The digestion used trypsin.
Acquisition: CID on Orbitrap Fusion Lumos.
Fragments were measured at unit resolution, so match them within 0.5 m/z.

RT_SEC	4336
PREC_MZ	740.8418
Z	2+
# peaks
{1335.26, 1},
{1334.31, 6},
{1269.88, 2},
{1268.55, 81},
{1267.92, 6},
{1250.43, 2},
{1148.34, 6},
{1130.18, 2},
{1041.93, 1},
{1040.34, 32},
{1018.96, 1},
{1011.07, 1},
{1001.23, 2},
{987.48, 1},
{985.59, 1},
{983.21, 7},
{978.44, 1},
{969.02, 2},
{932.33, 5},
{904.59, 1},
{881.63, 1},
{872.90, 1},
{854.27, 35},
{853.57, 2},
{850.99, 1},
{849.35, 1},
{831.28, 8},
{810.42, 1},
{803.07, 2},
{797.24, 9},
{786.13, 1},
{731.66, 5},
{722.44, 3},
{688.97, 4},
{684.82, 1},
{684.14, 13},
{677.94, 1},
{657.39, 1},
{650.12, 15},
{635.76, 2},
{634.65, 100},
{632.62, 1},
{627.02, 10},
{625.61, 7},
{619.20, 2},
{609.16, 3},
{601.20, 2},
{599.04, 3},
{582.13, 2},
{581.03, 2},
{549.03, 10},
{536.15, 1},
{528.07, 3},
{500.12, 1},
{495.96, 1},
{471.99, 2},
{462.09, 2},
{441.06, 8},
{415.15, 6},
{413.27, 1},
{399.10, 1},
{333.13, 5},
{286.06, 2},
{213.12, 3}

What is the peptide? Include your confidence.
{"LVC[+125.0477]GEGFTSEWK": "99%"}

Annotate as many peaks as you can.
213.12: b2 | 333.13: y2 | 441.06: b3 | 462.09: y3 | 549.03: y4 | 599.04: a5 | 609.16: b5-H2O | 625.61: y10-H2O++ | 627.02: b5 | 634.65: y10++ | 650.12: y5 | 684.14: b6 | 731.66: prec-H2O++ | 797.24: y6 | 831.28: b7 | 854.27: y7 | 932.33: b8 | 983.21: y8 | 1040.34: y9 | 1130.18: b10-H2O | 1148.34: b10 | 1268.55: y10 | 1334.31: b11 | 1335.26: b11 isotope